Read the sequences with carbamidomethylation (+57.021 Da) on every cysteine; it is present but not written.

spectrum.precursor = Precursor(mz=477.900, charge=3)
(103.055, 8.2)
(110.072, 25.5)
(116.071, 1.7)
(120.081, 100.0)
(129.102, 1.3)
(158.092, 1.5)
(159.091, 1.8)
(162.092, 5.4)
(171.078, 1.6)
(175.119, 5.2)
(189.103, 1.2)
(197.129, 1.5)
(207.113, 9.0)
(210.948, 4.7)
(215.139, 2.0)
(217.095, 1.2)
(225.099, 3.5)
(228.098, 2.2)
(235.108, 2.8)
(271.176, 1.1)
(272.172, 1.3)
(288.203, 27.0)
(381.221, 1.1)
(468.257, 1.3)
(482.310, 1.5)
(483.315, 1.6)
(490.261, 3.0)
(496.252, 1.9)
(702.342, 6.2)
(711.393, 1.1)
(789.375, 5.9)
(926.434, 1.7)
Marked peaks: 175.119 y1 +R, 288.203 y2 +L, 490.261 y4 +SD, 702.342 y6 +PD, 789.375 y7 +S, 926.434 y8 +H, 235.108 b2 +FS, 158.092 y1-NH3, 271.176 y2-NH3, 217.095 b2-H2O, 207.113 a2, 225.099 int(HS), 110.072 imm(H), 120.081 imm(F)
Assignment: FSTGLHSPDSDLR
Match confidence: very high, 99%
Close rivals: none close
Mods: none; Elemental formula: C61H94N18O22; Theoretical neutral mass: 1430.6790 Da; Matched intensity: 82%; Protein: UvrABC system protein A (uvrA2, Q0K0W6); Protein's organism: Cupriavidus necator; Stretches of unproven order: F1-S2, T3-L5, P8-D9, S10-D11

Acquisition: Organism of origin: Cupriavidus necator H16. Sample conditions: strain: Re2058/pCB113 (derived from H16); material: promoter pull-down eluate from crude protein extract; medium: mineral salts medium with canola oil and urea; treatment: promoter DNA pull-down. Protease used: trypsin. MS instrument: Q Exactive HF. Multiply charged fragments may be listed at their singly charged m/z, since the data were charge-deconvoluted.